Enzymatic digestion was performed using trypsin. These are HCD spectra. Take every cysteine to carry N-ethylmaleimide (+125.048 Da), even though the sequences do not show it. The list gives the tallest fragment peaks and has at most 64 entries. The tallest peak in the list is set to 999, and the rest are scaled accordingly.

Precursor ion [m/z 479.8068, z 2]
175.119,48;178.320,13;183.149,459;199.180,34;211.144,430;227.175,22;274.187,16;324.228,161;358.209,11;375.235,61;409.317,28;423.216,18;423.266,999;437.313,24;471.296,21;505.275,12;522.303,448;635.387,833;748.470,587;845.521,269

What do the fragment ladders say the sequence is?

The 2+ precursor at m/z 479.8068 corresponds to a neutral mass of 957.599 Da.

y series, read from the C-terminus, starting from water plus a proton (19.018):
y1 175.119: +156.101 = R
y2 274.187: +99.068 = V
y3 375.235: +101.048 = T
y4 522.303: +147.068 = F
y5 635.387: +113.084 = L/I
y6 748.470: +113.083 = L/I
y7 845.521: +97.051 = P
Intact peptide (MH+) less the final y ion: 113.09 = L/I

In the b series, reading runs from the N-terminus and begins at a proton (1.007):
b2 211.144: +210.137 = possibly L/I + P
b3 324.228: +113.084 = L/I
b4 437.313: +113.085 = L/I

Result: LPIIFTVR, 957.601 Da (calculated). The steps do not tell L from I, so the letters chosen there are not shown by the ladders.

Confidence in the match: 99%
Peak identities:
- y1, 175.119
- y2, 274.187
- y3, 375.235
- y4, 522.303
- y5, 635.387
- y6, 748.470
- y7, 845.521
- y7++, 423.266
- b2, 211.144
- b3, 324.228
- b4, 437.313
- y3-NH3, 358.209
- y4-NH3, 505.275
- a2, 183.149
- a4, 409.317
- precursor-NH3++, 471.296
- II-CO internal, 199.180
- II internal, 227.175